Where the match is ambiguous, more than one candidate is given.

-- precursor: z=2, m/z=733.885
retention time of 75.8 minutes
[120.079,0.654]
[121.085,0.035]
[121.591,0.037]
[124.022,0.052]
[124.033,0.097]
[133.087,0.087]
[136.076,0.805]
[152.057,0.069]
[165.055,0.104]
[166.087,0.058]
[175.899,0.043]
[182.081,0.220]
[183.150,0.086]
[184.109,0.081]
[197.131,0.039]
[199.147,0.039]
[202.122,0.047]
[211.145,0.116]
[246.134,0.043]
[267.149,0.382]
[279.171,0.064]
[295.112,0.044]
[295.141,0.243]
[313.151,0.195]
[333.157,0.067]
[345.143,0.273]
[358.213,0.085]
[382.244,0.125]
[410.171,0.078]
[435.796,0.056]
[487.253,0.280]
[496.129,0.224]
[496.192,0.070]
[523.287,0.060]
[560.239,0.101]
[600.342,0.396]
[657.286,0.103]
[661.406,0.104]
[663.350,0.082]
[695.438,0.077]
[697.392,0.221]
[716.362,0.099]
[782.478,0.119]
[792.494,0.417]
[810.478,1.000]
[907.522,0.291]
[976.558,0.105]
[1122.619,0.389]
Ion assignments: 120.08 immonium F | 136.08 immonium Y | 182.08 y1 | 183.15 a2 | 211.15 b2 | 295.14 internal PSQ-H2O | 313.15 internal PSQ | 345.14 y2 | 358.21 internal PIF | 487.25 internal PIFE | 523.29 internal PLPSQ | 560.24 y4 | 600.34 b5 | 657.29 y5 | 697.39 b6 | 782.48 a7 | 810.48 b7 | 907.52 b8 | 976.56 b9-H2O | 1122.62 b10
Best candidate: IPIFEPLPSQYY
Reliability: very high
Mods: none; Molecular formula: C73H103N13O19; Theoretical neutral mass: 1465.7493 Da; Explained intensity: 68%; Cleavages seen: 7 of 11; Observed mass: 1465.755 Da; Order taken from the database: I1-P2, I3-E5, S9-Q10

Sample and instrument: Species of origin: Homo sapiens. Keep in mind that nobody digested this sample with a protease before measuring it. Measured on Q Exactive.